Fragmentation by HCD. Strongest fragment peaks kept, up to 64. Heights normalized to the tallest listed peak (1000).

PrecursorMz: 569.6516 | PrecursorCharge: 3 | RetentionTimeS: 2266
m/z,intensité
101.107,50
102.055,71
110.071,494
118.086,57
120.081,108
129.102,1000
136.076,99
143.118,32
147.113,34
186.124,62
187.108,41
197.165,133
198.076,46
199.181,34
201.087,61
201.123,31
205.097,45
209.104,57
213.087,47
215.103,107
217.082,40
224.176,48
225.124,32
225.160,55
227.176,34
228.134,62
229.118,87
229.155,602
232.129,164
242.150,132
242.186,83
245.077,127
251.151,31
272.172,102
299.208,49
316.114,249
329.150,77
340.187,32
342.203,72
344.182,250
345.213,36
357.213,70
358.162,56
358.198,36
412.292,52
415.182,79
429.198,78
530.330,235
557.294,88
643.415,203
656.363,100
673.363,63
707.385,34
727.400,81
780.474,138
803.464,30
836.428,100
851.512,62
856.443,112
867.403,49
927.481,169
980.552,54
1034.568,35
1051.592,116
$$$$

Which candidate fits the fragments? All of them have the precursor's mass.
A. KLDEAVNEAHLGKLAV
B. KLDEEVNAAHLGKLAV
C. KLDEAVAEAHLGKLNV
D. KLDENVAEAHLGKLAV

KLDEAVAEAHLGKLNV, labeled C.

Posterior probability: 0.99
Identified fragments:
110.071	imm. H
316.114	int. DEA
530.330	y5
643.415	y6
927.481	b9
232.129	y2
780.474	y7
242.150	int. AVA
1051.592	y10
856.443	b8
215.103	y2-17
656.363	b6
557.294	b5
242.186	b2
727.400	b7
415.182	int. DEAV
429.198	int. LDEA
102.055	imm. E
357.213	b3
673.363	b13-17(2+)
851.512	y8
118.086	y1
358.162	int. LDE
225.160	b2-17
980.552	y9
412.292	int. LGKL
101.107	a1
299.208	int. LGK
224.176	b2-18
345.213	y3
1034.568	y10-17
340.187	b3-17